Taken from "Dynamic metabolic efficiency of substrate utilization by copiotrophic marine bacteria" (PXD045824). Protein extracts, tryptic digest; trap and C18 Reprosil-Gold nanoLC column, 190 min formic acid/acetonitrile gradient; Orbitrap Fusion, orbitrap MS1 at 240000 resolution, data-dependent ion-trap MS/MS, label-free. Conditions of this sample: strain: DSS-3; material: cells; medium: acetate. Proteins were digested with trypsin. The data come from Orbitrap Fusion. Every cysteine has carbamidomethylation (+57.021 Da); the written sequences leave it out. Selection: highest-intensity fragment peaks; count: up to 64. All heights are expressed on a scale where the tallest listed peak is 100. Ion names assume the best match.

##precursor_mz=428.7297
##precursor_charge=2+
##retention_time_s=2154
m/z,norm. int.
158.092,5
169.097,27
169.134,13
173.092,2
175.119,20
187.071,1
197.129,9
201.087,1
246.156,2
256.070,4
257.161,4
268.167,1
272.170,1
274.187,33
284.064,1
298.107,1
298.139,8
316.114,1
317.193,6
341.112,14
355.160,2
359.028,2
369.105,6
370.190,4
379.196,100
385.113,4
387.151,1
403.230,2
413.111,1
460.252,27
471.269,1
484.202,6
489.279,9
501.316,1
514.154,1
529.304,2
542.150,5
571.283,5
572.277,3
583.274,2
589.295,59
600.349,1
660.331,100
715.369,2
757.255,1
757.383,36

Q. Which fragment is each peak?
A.
mz,ion
175.119,y1 +R
274.187,y2 +V
403.230,y3 +E
460.252,y4 +G
589.295,y5 +E
660.331,y6 +A
757.383,y7 +P
379.196,y7^2
197.129,b2 +VP
268.167,b3 +A
583.274,b6 +EGE
158.092,y1-17
257.161,y2-17
571.283,y5-18
370.190,y7-18^2
169.134,a2
169.097,PA internal
173.092,AE-28 internal
187.071,EG internal
201.087,AE internal
298.139,PAE internal
316.114,EGE internal
355.160,PAEG internal
387.151,AEGE internal
484.202,PAEGE internal

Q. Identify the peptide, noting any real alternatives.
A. VPAEGEVR
Estimated confidence: secure
Lower-ranked matches: n/a

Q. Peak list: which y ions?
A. y1, y2, y3, y4, y5, y6 and y7.

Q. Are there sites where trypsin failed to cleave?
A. None were missed.